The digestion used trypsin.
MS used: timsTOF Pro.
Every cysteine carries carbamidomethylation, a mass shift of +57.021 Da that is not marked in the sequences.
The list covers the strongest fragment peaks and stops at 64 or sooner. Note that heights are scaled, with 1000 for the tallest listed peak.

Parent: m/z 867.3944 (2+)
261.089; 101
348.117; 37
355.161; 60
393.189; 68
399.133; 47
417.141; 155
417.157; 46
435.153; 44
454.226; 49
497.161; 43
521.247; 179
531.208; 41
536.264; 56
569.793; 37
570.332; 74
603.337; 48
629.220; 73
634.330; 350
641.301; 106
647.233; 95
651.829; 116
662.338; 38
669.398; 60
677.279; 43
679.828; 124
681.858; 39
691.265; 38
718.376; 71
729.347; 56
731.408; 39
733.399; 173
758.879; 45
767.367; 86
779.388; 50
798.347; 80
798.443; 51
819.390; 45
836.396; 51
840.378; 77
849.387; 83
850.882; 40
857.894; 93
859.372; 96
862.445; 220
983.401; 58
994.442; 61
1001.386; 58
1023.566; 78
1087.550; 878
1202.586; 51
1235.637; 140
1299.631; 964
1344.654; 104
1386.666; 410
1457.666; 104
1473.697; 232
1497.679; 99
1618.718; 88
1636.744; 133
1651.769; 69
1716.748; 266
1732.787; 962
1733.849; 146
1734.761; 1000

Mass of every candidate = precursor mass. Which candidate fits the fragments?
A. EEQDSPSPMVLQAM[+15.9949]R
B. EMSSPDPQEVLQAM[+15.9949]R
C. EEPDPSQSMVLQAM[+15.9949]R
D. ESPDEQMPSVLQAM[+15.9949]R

B: EMSSPDPQEVLQAM[+15.9949]R.

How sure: high
Interpreted peaks:
* 393.19 = y3
* 521.25 = y4
* 634.33 = y5
* 733.40 = y6
* 862.45 = y7
* 1087.55 = y9
* 1202.59 = y10
* 1299.63 = y11
* 1386.67 = y12
* 1473.70 = y13
* 261.09 = b2
* 348.12 = b3
* 435.15 = b4
* 647.23 = b6
* 1001.39 = b9
* 570.33 = y5-64
* 669.40 = y6-64
* 798.44 = y7-64
* 1235.64 = y11-64
* 417.14 = b4-18
* 629.22 = b6-18
* 355.16 = internal PQE
* 454.23 = internal PQEV